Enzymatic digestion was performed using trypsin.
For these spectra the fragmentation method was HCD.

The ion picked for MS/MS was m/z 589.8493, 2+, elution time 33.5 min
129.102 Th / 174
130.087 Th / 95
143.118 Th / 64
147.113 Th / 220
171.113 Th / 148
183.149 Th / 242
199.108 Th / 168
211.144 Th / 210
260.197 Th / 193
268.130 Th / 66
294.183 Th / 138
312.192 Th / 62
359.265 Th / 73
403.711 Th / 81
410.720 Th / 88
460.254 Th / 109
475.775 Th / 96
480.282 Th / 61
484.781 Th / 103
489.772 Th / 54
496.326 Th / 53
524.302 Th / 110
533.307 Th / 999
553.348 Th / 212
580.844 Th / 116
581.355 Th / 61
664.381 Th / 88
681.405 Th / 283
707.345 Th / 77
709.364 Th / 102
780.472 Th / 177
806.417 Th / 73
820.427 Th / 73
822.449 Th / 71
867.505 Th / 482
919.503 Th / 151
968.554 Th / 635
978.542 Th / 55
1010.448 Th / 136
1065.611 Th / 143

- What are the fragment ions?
  147.11  y1 +K
260.20  y2 +L
359.27  y3 +V
496.33  y4 +H
553.35  y5 +G
681.41  y6 +Q
780.47  y7 +V
867.51  y8 +S
968.55  y9 +T
484.78  y9^2
1065.61  y10 +P
533.31  y10^2
211.14  b2 +LP
312.19  b3 +T
820.43  b8
410.72  b8^2
919.50  b9 +V
460.25  b9^2
129.10  y1-H2O
130.09  y1-NH3
664.38  y6-NH3
475.78  y9-H2O^2
524.30  y10-H2O^2
294.18  b3-H2O
480.28  b5-H2O
183.15  a2
580.84  prec-H2O^2
171.11  int. PT-CO
199.11  int. PT

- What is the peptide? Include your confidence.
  {"LPTSVQGHVLK": "99%"}